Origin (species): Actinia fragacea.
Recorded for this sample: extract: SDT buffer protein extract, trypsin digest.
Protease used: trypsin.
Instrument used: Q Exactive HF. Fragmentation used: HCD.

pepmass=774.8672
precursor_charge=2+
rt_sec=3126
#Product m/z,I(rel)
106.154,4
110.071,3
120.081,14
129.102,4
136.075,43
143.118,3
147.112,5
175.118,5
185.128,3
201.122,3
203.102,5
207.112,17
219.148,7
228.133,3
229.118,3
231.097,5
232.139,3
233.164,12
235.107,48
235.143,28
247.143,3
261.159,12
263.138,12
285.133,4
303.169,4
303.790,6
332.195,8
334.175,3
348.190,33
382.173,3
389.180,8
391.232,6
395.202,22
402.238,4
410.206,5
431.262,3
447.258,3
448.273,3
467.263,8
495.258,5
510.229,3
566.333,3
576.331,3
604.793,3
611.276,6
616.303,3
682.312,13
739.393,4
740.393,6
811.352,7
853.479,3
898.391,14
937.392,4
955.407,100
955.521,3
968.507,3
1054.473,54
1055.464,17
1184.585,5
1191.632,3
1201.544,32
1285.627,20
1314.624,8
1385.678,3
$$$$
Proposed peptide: YALFVGSEATDYGR
Match confidence: 0.99
Mods: none
Error: -3.7 ppm
Share of listed intensity explained: 70%
Protein: Reticulocalbin-3 (LOC116294961, A0A6P8HQ76)
Cleavage: one end was not made by the enzyme
Annotated peaks: y9 = 955.407, y10 = 1054.473, b2 = 235.107, imm Y = 136.075, b3 = 348.190, y11 = 1201.544, y3 = 395.202, a2 = 207.112, imm F = 120.081, y8 = 898.391, y6 = 682.312, internal-LF = 261.159, internal-LF-28 = 233.164, a4 = 467.263, internal-ALF = 332.195, y12 = 1314.624, internal-FV-28 = 219.148, y7 = 811.352, y5 = 611.276, b4 = 495.258, y1 = 175.118, y9-18 = 937.392, internal-AL = 185.128, y2 = 232.139, internal-ALFV = 431.262, y4 = 510.229, internal-FV = 247.143